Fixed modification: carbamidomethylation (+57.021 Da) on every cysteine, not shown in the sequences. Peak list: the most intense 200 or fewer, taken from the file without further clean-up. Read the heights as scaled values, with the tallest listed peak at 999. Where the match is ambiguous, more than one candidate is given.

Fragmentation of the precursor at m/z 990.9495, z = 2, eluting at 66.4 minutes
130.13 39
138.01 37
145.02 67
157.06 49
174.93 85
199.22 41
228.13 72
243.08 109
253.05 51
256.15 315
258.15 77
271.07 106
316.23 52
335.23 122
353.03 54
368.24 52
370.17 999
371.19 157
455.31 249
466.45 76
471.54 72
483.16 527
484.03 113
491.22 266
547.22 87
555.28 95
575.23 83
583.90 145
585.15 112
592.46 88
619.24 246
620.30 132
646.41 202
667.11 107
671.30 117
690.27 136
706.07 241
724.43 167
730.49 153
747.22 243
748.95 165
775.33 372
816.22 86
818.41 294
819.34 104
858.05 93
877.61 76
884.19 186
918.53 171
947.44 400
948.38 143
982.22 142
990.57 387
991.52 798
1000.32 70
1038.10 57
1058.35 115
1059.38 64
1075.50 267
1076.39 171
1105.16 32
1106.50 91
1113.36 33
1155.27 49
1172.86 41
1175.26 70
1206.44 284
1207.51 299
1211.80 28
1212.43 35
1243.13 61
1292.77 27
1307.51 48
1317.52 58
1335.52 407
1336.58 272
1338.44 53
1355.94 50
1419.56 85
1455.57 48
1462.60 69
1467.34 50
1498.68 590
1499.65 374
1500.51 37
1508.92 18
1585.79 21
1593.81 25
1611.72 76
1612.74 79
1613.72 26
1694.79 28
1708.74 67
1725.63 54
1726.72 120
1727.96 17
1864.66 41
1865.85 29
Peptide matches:
#1 [+26.0157]-TQNIYEMQEAGAQGVCR, 90%
Modifications: an acetaldehyde adduct on the N-terminus; Monoisotopic mass: 1979.8829 Da; Precursor mass error: +0.8 ppm; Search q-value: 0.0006; Measured neutral mass: 1979.884 Da; Order not fixed by the main ion series: T1-Q2, A10-G11, G14-V15, C16-R17
Identified fragments:
  157.06 y1-H2O
  228.13 a2
  256.15 b2
  335.23 y2
  353.03 b3-NH3
  370.17 b3
  371.19 b3 iso1
  455.31 a4
  483.16 b4
  484.03 b4 iso1
  491.22 y4
  619.24 y5
  620.30 y5 iso1
  646.41 b5
  690.27 y6
  747.22 y7 or a6
  775.33 b6
  818.41 y8
  819.34 y8 iso1
  918.53 y16-H2O^2
  947.44 y9
  948.38 y9 iso1
  982.22 precursor-H2O^2
  1075.50 y10
  1076.39 y10 iso1
  1206.44 y11
  1317.52 y12-H2O
  1335.52 y12
  1336.58 y12 iso1
  1462.60 a13
  1498.68 y13
  1499.65 y13 iso1
  1593.81 y14-H2O
  1611.72 y14
  1612.74 y14 iso1
  1708.74 y15-NH3
  1725.63 y15

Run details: The sample under study is from Danio rerio. Sample conditions: material: extracellular vesicles. The proteins underwent trypsin digestion. Which instrument and fragmentation? LTQ Orbitrap and HCD. Fragment m/z values are accurate only to about 0.5.